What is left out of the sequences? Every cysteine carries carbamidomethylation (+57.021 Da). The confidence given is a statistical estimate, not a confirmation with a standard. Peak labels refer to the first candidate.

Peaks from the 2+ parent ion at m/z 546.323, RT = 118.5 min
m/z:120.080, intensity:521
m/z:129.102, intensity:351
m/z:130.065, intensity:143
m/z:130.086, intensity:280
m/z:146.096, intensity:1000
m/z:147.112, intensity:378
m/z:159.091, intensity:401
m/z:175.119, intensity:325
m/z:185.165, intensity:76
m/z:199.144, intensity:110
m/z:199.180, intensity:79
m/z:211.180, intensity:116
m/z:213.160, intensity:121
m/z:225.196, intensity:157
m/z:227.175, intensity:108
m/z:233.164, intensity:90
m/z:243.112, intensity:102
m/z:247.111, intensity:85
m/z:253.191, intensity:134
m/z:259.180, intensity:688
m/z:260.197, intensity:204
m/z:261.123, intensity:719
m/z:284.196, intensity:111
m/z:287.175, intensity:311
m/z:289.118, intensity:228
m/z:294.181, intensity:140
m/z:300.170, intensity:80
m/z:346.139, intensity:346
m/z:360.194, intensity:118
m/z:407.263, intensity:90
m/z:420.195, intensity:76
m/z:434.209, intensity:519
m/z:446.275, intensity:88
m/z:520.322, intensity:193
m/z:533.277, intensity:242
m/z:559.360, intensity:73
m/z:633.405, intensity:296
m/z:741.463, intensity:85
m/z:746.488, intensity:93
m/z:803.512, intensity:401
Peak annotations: 147.11 -> y1+ +K; 260.20 -> y2+ +L; 446.28 -> y3+ +W; 559.36 -> y4+ +L; 287.18 -> b2+ +(+26.02)-LF; 434.21 -> b3+ +M(+15.99); 533.28 -> b4+ +V; 129.10 -> y1-H2O+; 130.09 -> y1-NH3+; 741.46 -> y6-CH4SO+; 259.18 -> a2+; 360.19 -> internal M(+15.99)VL; 120.08 -> imm F; 159.09 -> imm W
Sequences that fit: {"(+26.02)-LFM(+15.99)VLWLK": "90%"}
Modifications: an acetaldehyde adduct on the N-terminus and oxidation on M3; Taxon: Homo sapiens; Measured neutral mass: 1090.631 Da; Stretches of unproven order: L1-F2

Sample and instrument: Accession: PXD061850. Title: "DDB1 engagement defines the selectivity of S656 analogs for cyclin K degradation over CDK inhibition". The sample under study is from Homo sapiens. The digestion used trypsin. For these measurements the instrument was Q Exactive HF and fragmentation was done by HCD.